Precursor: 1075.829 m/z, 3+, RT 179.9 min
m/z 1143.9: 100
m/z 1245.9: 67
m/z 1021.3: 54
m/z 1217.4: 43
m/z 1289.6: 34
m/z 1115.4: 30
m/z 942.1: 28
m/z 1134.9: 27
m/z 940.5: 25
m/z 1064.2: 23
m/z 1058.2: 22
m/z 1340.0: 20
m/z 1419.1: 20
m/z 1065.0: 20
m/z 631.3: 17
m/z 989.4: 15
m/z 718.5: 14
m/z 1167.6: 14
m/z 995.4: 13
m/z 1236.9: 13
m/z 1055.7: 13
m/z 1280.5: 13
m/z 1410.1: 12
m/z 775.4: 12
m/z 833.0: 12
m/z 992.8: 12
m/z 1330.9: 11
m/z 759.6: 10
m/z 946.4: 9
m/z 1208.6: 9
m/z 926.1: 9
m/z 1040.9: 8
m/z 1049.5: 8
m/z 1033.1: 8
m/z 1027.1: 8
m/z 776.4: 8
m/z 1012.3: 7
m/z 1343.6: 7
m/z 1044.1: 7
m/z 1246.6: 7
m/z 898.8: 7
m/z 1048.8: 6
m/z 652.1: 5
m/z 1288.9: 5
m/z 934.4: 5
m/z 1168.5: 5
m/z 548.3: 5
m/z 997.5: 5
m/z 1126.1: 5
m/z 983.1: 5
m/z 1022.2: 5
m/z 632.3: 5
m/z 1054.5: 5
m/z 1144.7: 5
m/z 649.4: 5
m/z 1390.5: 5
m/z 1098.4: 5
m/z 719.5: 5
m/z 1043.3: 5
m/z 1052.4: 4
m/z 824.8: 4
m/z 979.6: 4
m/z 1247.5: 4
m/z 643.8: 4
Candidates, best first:
1. [Acetyl]-SLFGTTSGFGTSGTSM[Oxidation]FGSATTDNHNPMK[TMT6plex]: fair
2. [Acetyl]-SLFGTTSGFGTSGTSMFGSATTDNHNPM[Oxidation]K[TMT6plex]: speculative
Species: Homo sapiens
Peak identities, assuming the first: 1143.9 -> y20²⁺; 1245.9 -> y22²⁺; 1021.3 -> y17²⁺ or b21²⁺; 1217.4 -> y21²⁺; 1115.4 -> y19²⁺; 942.1 -> y15²⁺; 940.5 -> b9; 1340.0 -> y24²⁺; 1419.1 -> y26²⁺; 631.3 -> b6-H2O; 718.5 -> y4; 1167.6 -> y8-H2O or b12-H2O; 995.4 -> y27³⁺; 1055.7 -> y18-H2O²⁺; 775.4 -> b8-H2O; 992.8 -> y16²⁺; 946.4 -> y26³⁺; 926.1 -> b19-H2O²⁺; 1033.1 -> y28³⁺; 776.4 -> b8-H2O isotope; 1343.6 -> b14; 548.3 -> b5; 997.5 -> b10; 632.3 -> b6-H2O isotope; 649.4 -> b6; 1098.4 -> b11; 719.5 -> y4 isotope; 979.6 -> b10-H2O; 643.8 -> y9²⁺

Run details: Source organism: Homo sapiens. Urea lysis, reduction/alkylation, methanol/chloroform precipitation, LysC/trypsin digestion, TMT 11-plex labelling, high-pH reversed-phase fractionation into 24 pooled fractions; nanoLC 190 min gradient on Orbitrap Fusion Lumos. The sample: run type: fraction series; strain: Jurkat; material: cells; health: T-cell acute lymphoblastic leukemia cell line; time: 4 hours; tmt channels: vehicle (DMSO) x3, ALV1 1 µM, ALV2 1 µM; fraction: 9. For digestion, trypsin was used. MS/MS on Orbitrap Fusion Lumos, fragmentation by CID. Fragment m/z values are accurate only to about 0.5.